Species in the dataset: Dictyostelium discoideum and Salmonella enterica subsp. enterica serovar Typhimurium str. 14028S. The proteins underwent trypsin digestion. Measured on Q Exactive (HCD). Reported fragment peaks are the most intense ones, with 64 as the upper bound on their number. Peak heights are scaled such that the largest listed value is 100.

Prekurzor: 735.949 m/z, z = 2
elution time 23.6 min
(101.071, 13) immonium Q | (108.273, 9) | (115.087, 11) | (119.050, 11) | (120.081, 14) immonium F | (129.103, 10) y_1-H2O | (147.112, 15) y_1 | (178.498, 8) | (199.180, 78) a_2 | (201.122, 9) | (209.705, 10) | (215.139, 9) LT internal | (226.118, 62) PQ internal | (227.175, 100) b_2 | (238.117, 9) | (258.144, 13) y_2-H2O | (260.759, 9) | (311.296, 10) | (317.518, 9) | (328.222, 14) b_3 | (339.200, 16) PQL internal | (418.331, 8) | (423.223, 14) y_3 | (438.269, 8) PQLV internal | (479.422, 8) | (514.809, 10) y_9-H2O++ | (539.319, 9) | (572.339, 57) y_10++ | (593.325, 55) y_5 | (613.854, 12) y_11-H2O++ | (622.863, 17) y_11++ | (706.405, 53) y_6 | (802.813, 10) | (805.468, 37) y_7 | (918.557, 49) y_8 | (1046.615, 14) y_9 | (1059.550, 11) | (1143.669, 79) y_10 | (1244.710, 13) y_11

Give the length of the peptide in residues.
The peptide is 13 residues long.

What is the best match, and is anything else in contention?
ILTPQLVIGLFEK
Assignment confidence: very high